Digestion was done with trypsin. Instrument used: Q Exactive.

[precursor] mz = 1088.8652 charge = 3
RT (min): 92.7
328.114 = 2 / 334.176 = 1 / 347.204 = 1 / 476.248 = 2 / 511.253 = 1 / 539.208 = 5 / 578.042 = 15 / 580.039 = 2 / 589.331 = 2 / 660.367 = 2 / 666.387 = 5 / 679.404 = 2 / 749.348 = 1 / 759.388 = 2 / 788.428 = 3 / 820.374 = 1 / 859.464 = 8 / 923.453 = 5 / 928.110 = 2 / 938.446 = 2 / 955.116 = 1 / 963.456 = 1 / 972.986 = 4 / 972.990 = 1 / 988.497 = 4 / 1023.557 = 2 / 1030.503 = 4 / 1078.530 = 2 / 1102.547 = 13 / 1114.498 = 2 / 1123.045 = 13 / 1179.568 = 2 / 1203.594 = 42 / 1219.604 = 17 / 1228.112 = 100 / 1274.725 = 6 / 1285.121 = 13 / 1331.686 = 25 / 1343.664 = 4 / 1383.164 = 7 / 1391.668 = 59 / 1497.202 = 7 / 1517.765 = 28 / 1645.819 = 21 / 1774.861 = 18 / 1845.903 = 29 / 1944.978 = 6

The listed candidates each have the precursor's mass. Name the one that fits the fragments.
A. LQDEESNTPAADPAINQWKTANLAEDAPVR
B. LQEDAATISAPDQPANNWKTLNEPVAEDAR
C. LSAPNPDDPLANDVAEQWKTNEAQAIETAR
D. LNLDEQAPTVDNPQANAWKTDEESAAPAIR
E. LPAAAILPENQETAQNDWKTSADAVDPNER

Select C (LSAPNPDDPLANDVAEQWKTNEAQAIETAR). The counts of b and y ions that match are 0 for A, 0 for B, 23 for C, 0 for D and 0 for E.

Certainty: 0.99
Fragment matches: 328.114 [int. PDD], 347.204 [y3+], 476.248 [y4+], 511.253 [int. PLAND], 539.208 [int. PNPDD], 589.331 [y5+], 660.367 [y6+], 759.388 [y13++], 788.428 [y7+], 859.464 [y8+], 923.453 [y16++], 972.990 [y17++], 988.497 [y9+], 1030.503 [y18++], 1078.530 [y19-H2O++], 1102.547 [y10+], 1123.045 [y20++], 1203.594 [y11+], 1219.604 [y22-NH3++], 1228.112 [y22++], 1331.686 [y12+], 1383.164 [y25-NH3++], 1391.668 [y25++], 1497.202 [y27++], 1517.765 [y13+], 1645.819 [y14+], 1774.861 [y15+], 1845.903 [y16+], 1944.978 [y17+]